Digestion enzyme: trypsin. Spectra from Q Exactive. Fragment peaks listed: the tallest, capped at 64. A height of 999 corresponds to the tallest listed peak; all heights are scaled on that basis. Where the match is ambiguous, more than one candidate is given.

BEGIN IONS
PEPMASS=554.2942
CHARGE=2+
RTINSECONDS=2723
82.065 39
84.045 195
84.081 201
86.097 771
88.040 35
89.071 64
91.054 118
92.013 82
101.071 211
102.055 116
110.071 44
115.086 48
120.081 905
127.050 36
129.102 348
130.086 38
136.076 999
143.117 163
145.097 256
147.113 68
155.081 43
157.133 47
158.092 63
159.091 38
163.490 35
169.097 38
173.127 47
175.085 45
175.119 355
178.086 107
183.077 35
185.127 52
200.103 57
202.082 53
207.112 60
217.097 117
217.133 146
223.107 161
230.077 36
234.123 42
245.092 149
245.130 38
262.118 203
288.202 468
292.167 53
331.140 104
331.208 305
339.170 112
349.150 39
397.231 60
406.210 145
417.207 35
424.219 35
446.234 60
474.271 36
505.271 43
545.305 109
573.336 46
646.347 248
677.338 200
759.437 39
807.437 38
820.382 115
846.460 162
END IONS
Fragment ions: [(120.081, "immonium F"), (86.097, "immonium L/I"), (175.119, "y1"), (331.208, "y3"), (646.347, "y6"), (262.118, "b2"), (846.460, "y8"), (245.092, "b2-NH3"), (545.305, "y5"), (331.140, "b3-H2O"), (158.092, "y1-NH3"), (446.234, "y4"), (234.123, "a2"), (349.150, "b3"), (759.437, "y7"), (88.040, "immonium D")]
Possible sequences: {"FNSLTVDGVR": "firm"}
Mods: none
Explained intensity: 39%
Backbone bonds with an ion: 7 of 9
Residues whose order the peaks leave open: F1-N2, G8-V9